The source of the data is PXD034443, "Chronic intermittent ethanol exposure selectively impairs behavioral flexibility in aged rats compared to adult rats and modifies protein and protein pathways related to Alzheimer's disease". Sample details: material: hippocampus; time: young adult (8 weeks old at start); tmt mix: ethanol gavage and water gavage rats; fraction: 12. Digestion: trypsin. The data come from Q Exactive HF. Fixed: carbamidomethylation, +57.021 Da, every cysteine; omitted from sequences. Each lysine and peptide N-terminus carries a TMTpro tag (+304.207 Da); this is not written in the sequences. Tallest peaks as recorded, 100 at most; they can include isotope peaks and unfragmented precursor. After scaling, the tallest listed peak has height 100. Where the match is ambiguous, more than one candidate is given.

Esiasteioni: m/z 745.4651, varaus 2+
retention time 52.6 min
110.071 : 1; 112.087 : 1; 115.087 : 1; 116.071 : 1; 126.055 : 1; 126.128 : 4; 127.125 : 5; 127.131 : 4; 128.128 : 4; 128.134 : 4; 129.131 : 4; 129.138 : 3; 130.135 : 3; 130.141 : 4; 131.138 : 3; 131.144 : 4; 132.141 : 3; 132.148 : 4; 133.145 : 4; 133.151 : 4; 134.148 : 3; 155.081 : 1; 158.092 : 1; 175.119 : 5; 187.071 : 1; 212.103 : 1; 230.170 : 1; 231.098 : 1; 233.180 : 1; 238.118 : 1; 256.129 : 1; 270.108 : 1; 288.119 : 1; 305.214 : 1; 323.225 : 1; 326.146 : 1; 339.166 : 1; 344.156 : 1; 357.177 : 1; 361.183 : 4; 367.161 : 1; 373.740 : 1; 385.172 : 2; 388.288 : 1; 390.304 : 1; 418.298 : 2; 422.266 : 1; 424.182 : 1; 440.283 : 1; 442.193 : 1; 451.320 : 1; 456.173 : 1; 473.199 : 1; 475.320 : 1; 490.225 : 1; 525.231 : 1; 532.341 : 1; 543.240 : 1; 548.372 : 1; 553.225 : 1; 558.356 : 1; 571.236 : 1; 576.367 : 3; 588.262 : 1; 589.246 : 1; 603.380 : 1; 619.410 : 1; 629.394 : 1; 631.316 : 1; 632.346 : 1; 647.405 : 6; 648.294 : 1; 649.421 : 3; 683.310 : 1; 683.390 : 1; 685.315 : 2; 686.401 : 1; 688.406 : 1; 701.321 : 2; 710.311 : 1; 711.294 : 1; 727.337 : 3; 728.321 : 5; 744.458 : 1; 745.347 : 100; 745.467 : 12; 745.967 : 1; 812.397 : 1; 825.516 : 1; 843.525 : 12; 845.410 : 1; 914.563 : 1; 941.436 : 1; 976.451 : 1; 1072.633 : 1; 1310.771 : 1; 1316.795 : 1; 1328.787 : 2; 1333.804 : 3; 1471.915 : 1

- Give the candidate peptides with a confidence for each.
  - LGTAPPPTK [99%]

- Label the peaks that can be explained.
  [(451.320, "y1"), (649.421, "y3"), (373.740, "y4^2"), (843.525, "y5"), (422.266, "y5^2"), (914.563, "y6"), (1072.633, "y8"), (418.298, "b1"), (475.320, "b2"), (576.367, "b3"), (647.405, "b4"), (825.516, "y5-H2O"), (558.356, "b3-H2O"), (629.394, "b4-H2O"), (390.304, "a1"), (548.372, "a3"), (619.410, "a4"), (745.467, "precursor^2"), (305.214, "intact tag"), (126.128, "reporter"), (127.125, "reporter"), (127.131, "reporter"), (128.128, "reporter"), (128.134, "reporter"), (129.131, "reporter"), (129.138, "reporter"), (130.135, "reporter"), (130.141, "reporter"), (131.138, "reporter"), (131.144, "reporter"), (132.141, "reporter"), (132.148, "reporter"), (133.145, "reporter"), (133.151, "reporter"), (134.148, "reporter"), (745.967, "precursor^2 13C")]

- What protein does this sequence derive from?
  Vacuolar protein sorting-associated protein 18 homolog (Vps18, F7F0E9), residues 902 to 910.

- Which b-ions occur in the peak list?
  b1, b2, b3 and b4.